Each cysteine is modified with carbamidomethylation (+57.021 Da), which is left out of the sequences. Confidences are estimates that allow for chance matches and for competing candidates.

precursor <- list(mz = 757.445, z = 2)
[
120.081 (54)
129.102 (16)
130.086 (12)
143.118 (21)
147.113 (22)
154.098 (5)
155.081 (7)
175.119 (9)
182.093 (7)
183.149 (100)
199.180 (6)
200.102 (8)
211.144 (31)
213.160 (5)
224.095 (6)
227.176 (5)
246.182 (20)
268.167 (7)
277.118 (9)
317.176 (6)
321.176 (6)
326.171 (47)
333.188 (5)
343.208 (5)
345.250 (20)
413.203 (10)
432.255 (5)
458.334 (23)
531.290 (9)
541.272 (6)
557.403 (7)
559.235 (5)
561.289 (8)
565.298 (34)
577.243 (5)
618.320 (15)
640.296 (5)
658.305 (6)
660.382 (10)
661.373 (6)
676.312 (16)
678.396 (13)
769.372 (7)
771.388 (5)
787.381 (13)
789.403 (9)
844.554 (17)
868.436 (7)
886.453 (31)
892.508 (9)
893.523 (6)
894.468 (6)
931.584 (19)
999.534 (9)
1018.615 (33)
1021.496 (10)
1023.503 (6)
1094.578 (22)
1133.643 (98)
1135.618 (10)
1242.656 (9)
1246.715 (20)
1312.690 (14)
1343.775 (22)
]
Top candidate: GIPLDSSSSLVIVVK, probability 99%
Modified residues: none | Elemental formula: C68H120N16O22 | Calculated monoisotopic mass: 1512.8763 Da | Intensity explained: 42% | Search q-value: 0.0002 | Protein's organism: Mus musculus | Order taken from the database: G1-I2, S8-L10
Annotation: 129.10: y(1)-H2O | 130.09: y(1)-NH3 | 143.12: a(2) | 147.11: y(1) | 246.18: y(2) | 268.17: b(3) | 326.17: int. PLD | 345.25: y(3) | 413.20: int. PLDS | 458.33: y(4) | 557.40: y(5) | 565.30: b(6)-H2O | 844.55: y(8) | 931.58: y(9) | 1018.62: y(10) | 1133.64: y(11) | 1343.78: y(13)

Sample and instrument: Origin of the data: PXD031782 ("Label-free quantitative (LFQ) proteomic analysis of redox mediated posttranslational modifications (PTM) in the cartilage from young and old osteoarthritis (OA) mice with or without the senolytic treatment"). Organism(s): Mus musculus. The study asks whether intra-articular senolytic treatment (UBX0101, a p53/MDM2 interaction inhibitor) changes oxidative post-translational modifications (advanced glycation and lipoxidation end products) and protein abundance in knee joint cartilage of young and aged mice with surgically induced osteoarthritis. Young (10 week) and aged (19 month) male mice received anterior cruciate ligament transection and then vehicle or UBX0101 injections, and cartilage proteins were analysed by label-free proteomics. Recorded for this sample: strain: C57BL/6; material: knee joint cartilage; health: osteoarthritis (anterior cruciate ligament transection). The peptides result from digestion with trypsin. Which instrument? Q Exactive HF.